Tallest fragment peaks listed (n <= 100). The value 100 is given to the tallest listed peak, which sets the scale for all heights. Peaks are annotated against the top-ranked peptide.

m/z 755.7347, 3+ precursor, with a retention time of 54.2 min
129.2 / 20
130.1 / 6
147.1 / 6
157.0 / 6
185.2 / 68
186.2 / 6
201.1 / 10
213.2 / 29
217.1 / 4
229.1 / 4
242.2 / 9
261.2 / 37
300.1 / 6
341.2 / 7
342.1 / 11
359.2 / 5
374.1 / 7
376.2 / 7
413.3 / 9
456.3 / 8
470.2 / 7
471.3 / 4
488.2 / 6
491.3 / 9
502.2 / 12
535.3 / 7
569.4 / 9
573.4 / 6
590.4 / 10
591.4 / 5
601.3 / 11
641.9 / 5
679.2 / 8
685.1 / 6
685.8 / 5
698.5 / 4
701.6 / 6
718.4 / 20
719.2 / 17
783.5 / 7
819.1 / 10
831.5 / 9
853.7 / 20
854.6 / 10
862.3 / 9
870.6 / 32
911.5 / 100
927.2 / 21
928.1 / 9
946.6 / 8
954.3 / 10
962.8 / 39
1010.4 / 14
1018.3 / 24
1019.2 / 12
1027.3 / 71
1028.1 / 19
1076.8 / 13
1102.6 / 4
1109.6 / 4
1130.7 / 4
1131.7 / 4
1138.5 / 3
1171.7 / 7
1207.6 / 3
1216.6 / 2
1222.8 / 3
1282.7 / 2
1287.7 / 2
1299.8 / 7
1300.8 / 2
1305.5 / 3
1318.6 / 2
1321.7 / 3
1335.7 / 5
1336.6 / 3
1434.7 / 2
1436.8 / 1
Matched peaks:
ion	m/z
y1	147.1
y2	261.2
y3	376.2
y4	491.3
y5	590.4
y6	718.4
y7	831.5
y10	1171.7
y11	1299.8
y12	1436.8
y13(2+)	783.5
y14(2+)	819.1
y15(2+)	870.6
y16(2+)	927.2
y17(2+)	962.8
y18(2+)	1027.3
y19(2+)	1076.8
b2	213.2
b3	342.1
b4	413.3
b11	1207.6
b12	1321.7
b13	1434.7
y1-18	129.2
y3-17	359.2
y11-17	1282.7
a2	185.2
a6	601.3
y5 iso1	591.4
y11 iso1	1300.8
Likeliest peptide: LVEALCAEHQINLIKVDDNK, 99%
Modified residues: none; Molecular formula: C98H165N27O32S; Error: -0.5 ppm; Matched intensity: 51%; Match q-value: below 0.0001; Source protein: Small ribosomal subunit protein eS12 (Rps12, P63323); Observed mass: 2264.182 Da

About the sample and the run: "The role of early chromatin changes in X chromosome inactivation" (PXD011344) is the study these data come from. Taxon: Mus musculus. The study examines the order of chromatin and transcription changes during X chromosome loss of activity, induced by doxycycline-driven Xist expression in female mouse embryonic stem cells. To find HDAC3 interaction partners, anti-FLAG immunoprecipitations from endogenously 3xFLAG-tagged HDAC3 cells were compared with untagged parental cells by label-free mass spectrometry, in five replicates each. Conditions of this sample: strain: TX1072 female embryonic stem cell line or derived clone; material: embryonic stem cell nuclear extract; extract: anti-FLAG immunoprecipitation, on-bead digest. Digestion enzyme: trypsin. Note that the data were acquired on Orbitrap Fusion with HCD fragmentation. Low-resolution MS/MS; allow 0.5 m/z on fragment masses.